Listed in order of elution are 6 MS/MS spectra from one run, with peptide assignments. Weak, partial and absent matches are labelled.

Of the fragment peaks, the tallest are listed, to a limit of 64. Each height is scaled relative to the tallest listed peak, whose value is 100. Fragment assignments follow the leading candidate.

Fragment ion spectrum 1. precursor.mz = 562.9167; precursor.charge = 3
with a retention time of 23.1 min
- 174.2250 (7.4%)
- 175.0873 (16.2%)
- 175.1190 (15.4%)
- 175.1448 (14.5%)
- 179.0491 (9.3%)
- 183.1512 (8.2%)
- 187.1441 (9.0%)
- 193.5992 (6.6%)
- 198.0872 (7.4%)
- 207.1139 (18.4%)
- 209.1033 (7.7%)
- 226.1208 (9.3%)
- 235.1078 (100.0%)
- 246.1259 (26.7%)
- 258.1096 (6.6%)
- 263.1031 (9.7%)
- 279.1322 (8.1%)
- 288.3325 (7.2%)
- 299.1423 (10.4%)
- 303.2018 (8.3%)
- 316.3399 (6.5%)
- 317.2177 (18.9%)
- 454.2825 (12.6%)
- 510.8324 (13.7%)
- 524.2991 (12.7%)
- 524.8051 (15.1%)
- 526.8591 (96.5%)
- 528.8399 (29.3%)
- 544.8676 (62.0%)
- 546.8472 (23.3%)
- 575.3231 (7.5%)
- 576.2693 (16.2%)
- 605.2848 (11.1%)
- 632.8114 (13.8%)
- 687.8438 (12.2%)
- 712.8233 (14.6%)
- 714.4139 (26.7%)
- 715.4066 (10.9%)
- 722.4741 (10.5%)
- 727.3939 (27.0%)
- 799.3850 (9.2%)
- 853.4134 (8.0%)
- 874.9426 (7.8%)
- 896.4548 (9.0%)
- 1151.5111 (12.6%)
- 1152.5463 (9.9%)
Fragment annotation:
* 235.1078 = a2
* 263.1031 = b2
* 317.2177 = y3
* 454.2825 = y4
* 576.2693 = y10²⁺
* 632.8114 = y11²⁺
* 712.8233 = y12²⁺
* 727.3939 = y6
* 1151.5111 = y10
What it could be:
1) DFC[Carbamidomethyl]LN[Deamidated]DGHC[Carbamidomethyl]LHGLK, 0.85
2) anything else, 0.15
Modifications: carbamidomethylation on C3, deamidation on N5 and carbamidomethylation on C9; Calculated monoisotopic mass: 1685.7290 Da; Intensity explained: 28%; Neutral mass: 1685.728 Da; Stretches of unproven order: D1-F2, N5-H8, C9-L10, G12-K14

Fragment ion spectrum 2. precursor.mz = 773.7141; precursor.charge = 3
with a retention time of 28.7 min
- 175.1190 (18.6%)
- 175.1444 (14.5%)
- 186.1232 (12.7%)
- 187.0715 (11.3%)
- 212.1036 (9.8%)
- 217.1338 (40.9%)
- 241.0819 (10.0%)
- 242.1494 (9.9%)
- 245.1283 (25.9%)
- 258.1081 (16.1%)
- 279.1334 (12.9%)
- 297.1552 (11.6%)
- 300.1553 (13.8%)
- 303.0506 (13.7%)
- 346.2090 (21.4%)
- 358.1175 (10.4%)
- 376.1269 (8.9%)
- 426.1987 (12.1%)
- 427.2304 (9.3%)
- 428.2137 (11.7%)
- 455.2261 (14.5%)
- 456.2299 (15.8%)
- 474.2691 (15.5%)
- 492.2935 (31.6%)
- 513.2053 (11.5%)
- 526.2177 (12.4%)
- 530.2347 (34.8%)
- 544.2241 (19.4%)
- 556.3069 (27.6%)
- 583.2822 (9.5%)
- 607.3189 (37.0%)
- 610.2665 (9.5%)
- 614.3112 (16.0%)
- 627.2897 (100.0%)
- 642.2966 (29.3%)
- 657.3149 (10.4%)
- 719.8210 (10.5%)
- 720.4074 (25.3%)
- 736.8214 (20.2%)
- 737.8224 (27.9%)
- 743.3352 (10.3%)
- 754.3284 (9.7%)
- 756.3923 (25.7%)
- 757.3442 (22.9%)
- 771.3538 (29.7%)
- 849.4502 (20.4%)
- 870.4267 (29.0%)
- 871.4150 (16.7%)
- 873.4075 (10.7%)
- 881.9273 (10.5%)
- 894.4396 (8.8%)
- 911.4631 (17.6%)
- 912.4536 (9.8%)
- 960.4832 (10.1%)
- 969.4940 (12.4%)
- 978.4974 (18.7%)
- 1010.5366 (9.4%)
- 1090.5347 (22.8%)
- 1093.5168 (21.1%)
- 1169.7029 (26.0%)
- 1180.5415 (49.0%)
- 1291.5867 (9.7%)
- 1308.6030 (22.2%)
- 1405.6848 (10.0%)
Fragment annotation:
* 175.1190 = y1
* 186.1232 = b2
* 297.1552 = b3-H2O
* 300.1553 = int. IDA
* 455.2261 = int. PGSNV
* 456.2299 = b9²⁺
* 492.2935 = y4
* 556.3069 = b5
* 583.2822 = int. PGSNVQ
* 607.3189 = y5
* 720.4074 = y6
* 849.4502 = y7
* 873.4075 = y16-NH3²⁺
* 881.9273 = y16²⁺
* 894.4396 = b9-NH3
* 911.4631 = b9
* 960.4832 = y8-H2O
* 978.4974 = y8
* 1010.5366 = b10
* 1093.5168 = y9
* 1180.5415 = y10
* 1291.5867 = y11-NH3
* 1308.6030 = y11
What it could be:
1) GKELQPGSNVQSDEEIDAFVR via the M+1 peak, 0.99
Modifications: none; Calculated monoisotopic mass: 2317.1186 Da; Intensity explained: 35%; Neutral mass: 2318.120 Da (M+1 peak); Stretches of unproven order: G1-K2, E3-Q5, P6-N9, A18-V20

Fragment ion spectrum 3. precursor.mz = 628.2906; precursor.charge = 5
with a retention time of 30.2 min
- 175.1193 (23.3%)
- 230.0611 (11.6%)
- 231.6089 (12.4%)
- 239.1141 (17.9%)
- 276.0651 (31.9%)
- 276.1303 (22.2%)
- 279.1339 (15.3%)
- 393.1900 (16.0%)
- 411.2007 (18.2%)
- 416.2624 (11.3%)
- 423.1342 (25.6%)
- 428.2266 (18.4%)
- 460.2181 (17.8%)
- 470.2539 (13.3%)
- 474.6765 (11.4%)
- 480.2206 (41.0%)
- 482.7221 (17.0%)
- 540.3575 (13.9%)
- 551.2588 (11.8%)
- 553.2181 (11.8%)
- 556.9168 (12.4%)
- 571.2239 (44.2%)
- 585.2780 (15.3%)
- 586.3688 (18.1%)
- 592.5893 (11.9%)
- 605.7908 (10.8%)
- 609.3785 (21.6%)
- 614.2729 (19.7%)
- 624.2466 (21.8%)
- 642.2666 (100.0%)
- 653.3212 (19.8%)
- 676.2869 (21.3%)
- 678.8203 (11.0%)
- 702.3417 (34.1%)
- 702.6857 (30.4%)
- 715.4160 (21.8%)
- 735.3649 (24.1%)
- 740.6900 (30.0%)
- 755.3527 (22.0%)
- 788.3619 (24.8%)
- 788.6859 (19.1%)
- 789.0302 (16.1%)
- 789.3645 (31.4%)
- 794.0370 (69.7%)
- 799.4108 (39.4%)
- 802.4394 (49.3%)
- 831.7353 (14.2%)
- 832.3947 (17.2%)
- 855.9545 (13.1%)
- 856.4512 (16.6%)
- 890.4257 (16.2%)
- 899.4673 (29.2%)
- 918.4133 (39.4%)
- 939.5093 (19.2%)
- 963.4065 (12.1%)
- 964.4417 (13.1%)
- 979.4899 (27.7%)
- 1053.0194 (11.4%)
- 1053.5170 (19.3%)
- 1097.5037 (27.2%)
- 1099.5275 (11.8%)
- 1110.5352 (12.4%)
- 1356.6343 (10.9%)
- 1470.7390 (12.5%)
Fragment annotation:
* 175.1193 = y1
* 239.1141 = b2
* 276.0651 = int. C[Carbamidomethyl]D
* 393.1900 = b4-H2O
* 411.2007 = b4
* 416.2624 = y3
* 423.1342 = int. C[Carbamidomethyl]DF
* 470.2539 = y8²⁺
* 553.2181 = b5-H2O
* 571.2239 = b5
* 586.3688 = y5
* 605.7908 = y10-NH3²⁺
* 614.2729 = a6
* 642.2666 = b6
* 653.3212 = y16³⁺
* 678.8203 = y11²⁺
* 702.3417 = y17³⁺
* 715.4160 = y6
* 735.3649 = y12²⁺
* 740.6900 = y18³⁺
* 755.3527 = b7
* 794.0370 = y19³⁺
* 799.4108 = y13²⁺
* 802.4394 = y7
* 831.7353 = y20³⁺
* 855.9545 = y14²⁺
* 856.4512 = y14²⁺ 13C
* 899.4673 = y15²⁺
* 939.5093 = y8
* 979.4899 = y16²⁺
* 1053.0194 = y17²⁺
* 1053.5170 = y17²⁺ 13C
* 1099.5275 = y9
* 1110.5352 = y18²⁺
* 1356.6343 = y11
What it could be:
1) HTATC[Carbamidomethyl]ALC[Carbamidomethyl]DFC[Carbamidomethyl]SLKLEQC[Carbamidomethyl]HSEAVLQR via the M+3 peak, 0.99
Modifications: carbamidomethylation on C5, carbamidomethylation on C8, carbamidomethylation on C11 and carbamidomethylation on C18; Calculated monoisotopic mass: 3133.4202 Da; Intensity explained: 61%; Neutral mass: 3136.417 Da (M+3 peak); Stretches of unproven order: H1-T2, A3-T4, E16-Q17, A22-V23, L24-Q25

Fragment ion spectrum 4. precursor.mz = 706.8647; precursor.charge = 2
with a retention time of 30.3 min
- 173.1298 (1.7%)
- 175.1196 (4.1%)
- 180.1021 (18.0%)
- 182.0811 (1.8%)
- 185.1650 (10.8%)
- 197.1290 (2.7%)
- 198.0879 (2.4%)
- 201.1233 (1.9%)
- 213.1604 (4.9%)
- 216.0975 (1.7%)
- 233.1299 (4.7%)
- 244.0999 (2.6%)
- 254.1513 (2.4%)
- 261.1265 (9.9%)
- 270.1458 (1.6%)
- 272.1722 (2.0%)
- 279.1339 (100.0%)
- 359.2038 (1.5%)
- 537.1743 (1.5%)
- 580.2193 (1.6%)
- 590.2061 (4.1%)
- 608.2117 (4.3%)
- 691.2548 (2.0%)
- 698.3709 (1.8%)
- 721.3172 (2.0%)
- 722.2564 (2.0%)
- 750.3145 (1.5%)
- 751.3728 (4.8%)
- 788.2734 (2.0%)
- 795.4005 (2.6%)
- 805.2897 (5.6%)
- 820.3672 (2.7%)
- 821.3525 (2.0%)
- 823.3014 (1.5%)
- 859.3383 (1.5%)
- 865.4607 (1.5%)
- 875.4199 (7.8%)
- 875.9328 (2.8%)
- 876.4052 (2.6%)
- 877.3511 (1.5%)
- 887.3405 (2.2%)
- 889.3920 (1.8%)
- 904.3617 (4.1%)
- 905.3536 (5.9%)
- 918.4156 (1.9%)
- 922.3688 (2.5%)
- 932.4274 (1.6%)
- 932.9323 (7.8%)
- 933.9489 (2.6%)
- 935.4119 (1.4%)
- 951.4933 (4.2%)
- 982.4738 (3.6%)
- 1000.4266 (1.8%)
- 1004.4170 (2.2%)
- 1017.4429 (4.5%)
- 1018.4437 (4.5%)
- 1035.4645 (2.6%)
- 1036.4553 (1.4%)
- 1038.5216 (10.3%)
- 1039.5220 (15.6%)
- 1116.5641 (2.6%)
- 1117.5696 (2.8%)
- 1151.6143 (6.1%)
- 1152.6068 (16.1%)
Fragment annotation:
* 175.1196 = y1
* 197.1290 = b2-CH4SO
* 233.1299 = a2
* 261.1265 = b2
* 272.1722 = y2
* 359.2038 = y3
* 751.3728 = y6
* 951.4933 = y8
* 1038.5216 = y9
* 1039.5220 = y9 13C
* 1151.6143 = y10
What it could be:
1) LM[Oxidation]ISSITQYSPR via the M+1 peak, 0.85
2) anything else, 0.15
Modifications: oxidation on M2; Calculated monoisotopic mass: 1410.7177 Da; Intensity explained: 19%; Neutral mass: 1411.715 Da (M+1 peak); Stretches of unproven order: L1-M2, S5-I6, T7-Y9

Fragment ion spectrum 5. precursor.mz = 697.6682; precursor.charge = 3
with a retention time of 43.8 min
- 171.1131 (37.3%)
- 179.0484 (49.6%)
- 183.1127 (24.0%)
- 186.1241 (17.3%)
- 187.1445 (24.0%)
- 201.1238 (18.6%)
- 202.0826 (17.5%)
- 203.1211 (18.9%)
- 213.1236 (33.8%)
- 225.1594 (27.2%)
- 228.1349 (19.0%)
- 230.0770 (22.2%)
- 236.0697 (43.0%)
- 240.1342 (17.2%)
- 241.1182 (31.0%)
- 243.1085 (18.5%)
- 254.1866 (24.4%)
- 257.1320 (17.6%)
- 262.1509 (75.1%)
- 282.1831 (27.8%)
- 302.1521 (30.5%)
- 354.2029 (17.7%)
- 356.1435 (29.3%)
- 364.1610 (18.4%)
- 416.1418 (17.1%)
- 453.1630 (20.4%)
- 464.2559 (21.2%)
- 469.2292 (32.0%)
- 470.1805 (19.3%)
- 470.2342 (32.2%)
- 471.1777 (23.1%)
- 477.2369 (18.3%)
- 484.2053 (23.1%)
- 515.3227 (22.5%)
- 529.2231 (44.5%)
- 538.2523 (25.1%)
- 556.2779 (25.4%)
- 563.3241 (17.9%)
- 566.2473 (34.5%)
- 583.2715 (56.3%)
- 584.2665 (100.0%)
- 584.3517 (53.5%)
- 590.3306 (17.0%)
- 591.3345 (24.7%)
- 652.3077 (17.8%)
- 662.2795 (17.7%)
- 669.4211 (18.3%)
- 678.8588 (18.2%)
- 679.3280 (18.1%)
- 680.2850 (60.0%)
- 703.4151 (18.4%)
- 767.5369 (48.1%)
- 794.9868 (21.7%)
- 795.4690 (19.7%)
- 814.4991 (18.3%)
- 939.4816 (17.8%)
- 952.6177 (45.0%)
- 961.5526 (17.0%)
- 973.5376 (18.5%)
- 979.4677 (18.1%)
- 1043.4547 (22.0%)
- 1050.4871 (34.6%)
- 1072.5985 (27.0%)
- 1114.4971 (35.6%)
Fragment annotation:
* 171.1131 = b2
* 302.1521 = b3
* 464.2559 = y4
* 563.3241 = y5
* 1043.4547 = y9
* 1114.4971 = y10
What it could be:
1) GLMVYANQVASDM[Oxidation]MVSVMK via the M+1 peak, 0.35
2) GLMVYANQVASDMM[Oxidation]VSVMK via the M+1 peak, 0.30
3) anything else, 0.35
The fragments leave the site open.
Neutral mass: 2089.983 Da (M+1 peak)

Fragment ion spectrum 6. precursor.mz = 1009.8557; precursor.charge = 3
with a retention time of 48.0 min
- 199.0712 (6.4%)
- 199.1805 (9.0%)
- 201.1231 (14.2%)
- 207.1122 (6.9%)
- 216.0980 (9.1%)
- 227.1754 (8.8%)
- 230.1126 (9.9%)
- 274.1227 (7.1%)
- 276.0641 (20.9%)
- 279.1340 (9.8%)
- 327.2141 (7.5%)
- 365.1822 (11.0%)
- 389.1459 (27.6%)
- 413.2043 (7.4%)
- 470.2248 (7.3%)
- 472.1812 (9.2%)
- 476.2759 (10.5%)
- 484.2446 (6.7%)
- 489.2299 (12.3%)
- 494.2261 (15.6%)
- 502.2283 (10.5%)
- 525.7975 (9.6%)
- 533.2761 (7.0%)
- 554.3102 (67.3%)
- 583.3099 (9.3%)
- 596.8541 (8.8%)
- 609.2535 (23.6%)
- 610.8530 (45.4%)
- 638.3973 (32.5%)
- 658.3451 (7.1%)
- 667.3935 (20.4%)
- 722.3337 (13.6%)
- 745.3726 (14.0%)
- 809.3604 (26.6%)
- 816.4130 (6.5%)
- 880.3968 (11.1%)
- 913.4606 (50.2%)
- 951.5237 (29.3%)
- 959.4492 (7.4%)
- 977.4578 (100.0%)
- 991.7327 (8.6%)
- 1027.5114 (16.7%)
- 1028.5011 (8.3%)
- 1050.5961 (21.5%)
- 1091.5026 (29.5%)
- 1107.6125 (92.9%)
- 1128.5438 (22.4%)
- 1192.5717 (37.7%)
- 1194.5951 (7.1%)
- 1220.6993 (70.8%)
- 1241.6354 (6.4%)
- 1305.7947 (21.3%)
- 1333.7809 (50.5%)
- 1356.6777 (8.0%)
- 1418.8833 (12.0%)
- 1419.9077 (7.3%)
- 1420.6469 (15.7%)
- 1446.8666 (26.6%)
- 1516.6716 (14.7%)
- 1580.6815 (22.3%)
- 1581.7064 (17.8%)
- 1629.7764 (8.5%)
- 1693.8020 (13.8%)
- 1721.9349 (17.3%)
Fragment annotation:
* 199.1805 = int. II-CO
* 201.1231 = y2-NH3
* 216.0980 = int. TN
* 227.1754 = int. II
* 274.1227 = int. IC[Carbamidomethyl]
* 276.0641 = int. C[Carbamidomethyl]D
* 327.2141 = b3
* 365.1822 = y3
* 389.1459 = int. IC[Carbamidomethyl]D
* 413.2043 = int. PSEV
* 470.2248 = int. PSEVG
* 489.2299 = y9²⁺
* 494.2261 = y4
* 502.2283 = int. IIC[Carbamidomethyl]D
* 525.7975 = b10²⁺
* 554.3102 = b11²⁺
* 583.3099 = int. PSEVGI
* 609.2535 = y5
* 610.8530 = b12²⁺
* 638.3973 = b6
* 667.3935 = b13²⁺
* 722.3337 = y6
* 745.3726 = y7-CH4SO
* 809.3604 = y7
* 816.4130 = y8-CH4SO
* 880.3968 = y8
* 913.4606 = y9-CH4SO
* 951.5237 = b9
* 959.4492 = y9-H2O
* 977.4578 = y9
* 1050.5961 = b10
* 1091.5026 = y10
* 1107.6125 = b11
* 1128.5438 = y11-CH4SO
* 1220.6993 = b12
* 1241.6354 = y12-CH4SO
* 1305.7947 = a13
* 1333.7809 = b13
* 1420.6469 = y13
* 1446.8666 = b14
* 1580.6815 = y14
* 1629.7764 = y15-CH4SO
* 1693.8020 = y15
* 1721.9349 = b16
What it could be:
1) LGRPTLPSEVGIIIC[Carbamidomethyl]DITNPASLDEM[Oxidation]AK via the M+1 peak, 0.99
Modifications: carbamidomethylation on C15 and oxidation on M26; Calculated monoisotopic mass: 3025.5464 Da; Intensity explained: 83%; Neutral mass: 3026.545 Da (M+1 peak); Stretches of unproven order: L1-R3, P4-L6, P7-E9, I17-T18, M26-K28

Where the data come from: Origin (species): Mustela nigripes. The sample: material: semen (pooled by diet group); method: C18 nanoLC 60 min, Orbitrap Exploris 480, data-dependent acquisition. Proteins were digested with trypsin.